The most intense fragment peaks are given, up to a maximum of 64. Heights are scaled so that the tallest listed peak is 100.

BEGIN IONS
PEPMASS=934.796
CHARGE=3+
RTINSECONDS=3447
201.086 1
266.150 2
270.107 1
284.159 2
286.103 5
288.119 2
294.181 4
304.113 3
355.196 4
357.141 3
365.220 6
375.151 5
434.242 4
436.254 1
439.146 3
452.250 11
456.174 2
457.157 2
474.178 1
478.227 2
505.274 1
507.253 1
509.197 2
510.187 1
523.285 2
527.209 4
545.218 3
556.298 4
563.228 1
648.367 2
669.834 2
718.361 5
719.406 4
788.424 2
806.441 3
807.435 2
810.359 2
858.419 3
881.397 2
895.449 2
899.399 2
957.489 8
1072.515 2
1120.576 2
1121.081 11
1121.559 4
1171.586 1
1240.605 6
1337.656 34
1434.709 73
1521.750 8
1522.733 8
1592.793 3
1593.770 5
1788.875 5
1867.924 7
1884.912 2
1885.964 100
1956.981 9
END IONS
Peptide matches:
1) SSEASTPSVAPPVASPPPADVSTNPFHR (99%)
PTMs: none | Chemical formula: C122H188N34O42 | Cleavages seen: 13 of 27 | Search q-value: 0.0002 | Stretches of unproven order: S1-E3, S5-T6, P7-V9, P11-A14, P18-A19, S22-N24, P25-R28
Labelled peaks:
int. EA: 201.086
int. APP: 266.150
int. SEA-H2O: 270.107
int. PSV: 284.159
b3-H2O: 286.103
int. SEA: 288.119
int. PPV: 294.181
b3: 304.113
int. PSVA: 355.196
b4-H2O: 357.141
int. VAPP: 365.220
b4: 375.151
int. PSVAP: 452.250
int. PPPAD: 478.227
b6-H2O: 545.218
y4: 556.298
b6: 563.228
y7: 858.419
y8: 957.489
y9: 1072.515
y22++: 1120.576
y11: 1240.605
y12: 1337.656
y13: 1434.709
y14: 1521.750
y18: 1885.964
y19: 1956.981

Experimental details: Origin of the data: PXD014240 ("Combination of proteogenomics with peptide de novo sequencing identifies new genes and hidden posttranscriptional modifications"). Biological source: Sordaria macrospora. Recorded for this sample: strain: R19027 (wild type); genotype: wild type; genome: PRJNA391581; material: mycelium; time: 7 days; medium: BMM liquid medium; method: trypsin digestion, pH 8. Digestion was done with trypsin.